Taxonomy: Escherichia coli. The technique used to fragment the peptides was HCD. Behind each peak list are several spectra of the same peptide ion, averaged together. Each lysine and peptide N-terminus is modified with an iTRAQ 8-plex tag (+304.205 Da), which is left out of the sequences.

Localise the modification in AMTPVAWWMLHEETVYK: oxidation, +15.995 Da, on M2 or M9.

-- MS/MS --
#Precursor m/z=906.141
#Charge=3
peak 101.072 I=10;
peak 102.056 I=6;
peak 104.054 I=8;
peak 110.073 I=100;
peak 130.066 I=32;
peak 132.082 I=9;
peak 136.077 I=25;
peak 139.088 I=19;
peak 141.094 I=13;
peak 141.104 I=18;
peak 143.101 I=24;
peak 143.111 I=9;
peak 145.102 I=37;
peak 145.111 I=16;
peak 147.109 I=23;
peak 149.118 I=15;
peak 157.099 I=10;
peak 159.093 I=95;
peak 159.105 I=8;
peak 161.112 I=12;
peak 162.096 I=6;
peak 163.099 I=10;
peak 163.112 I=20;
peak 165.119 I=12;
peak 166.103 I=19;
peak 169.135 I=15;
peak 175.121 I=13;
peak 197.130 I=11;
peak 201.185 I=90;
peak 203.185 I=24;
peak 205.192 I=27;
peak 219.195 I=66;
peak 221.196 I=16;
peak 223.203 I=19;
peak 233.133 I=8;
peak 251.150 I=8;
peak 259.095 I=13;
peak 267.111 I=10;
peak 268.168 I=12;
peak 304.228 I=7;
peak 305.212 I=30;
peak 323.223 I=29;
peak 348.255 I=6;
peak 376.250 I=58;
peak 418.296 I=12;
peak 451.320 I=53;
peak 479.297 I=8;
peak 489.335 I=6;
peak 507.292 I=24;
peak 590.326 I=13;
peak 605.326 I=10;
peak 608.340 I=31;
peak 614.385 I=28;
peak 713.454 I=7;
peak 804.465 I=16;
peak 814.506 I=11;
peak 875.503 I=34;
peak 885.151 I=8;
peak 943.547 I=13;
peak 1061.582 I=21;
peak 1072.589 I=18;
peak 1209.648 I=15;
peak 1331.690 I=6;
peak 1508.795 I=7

A fit to b2 at 507.292, b3 at 608.340 and b6 at 875.503 is obtained with M9 and not with M2. M9 carries the modification: AMTPVAWWM[Oxidation]LHEETVYK.

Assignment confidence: firm, 98%
Marked peaks:
mz,ion
102.056,immonium E
104.054,immonium M
110.073,immonium H
136.077,immonium Y
159.093,immonium W
169.135,int PV-CO
197.130,int PV
251.150,int LH
259.095,int EE
267.111,int HE
268.168,int PVA
305.212,whole tag
348.255,a1
376.250,b1
451.320,y1
479.297,a2
507.292,b2
590.326,b3-H2O
605.326,y7²⁺
608.340,b3
614.385,y2
713.454,y3
804.465,b5
814.506,y4
875.503,b6
943.547,y5
1061.582,b7
1072.589,y6
1209.648,y7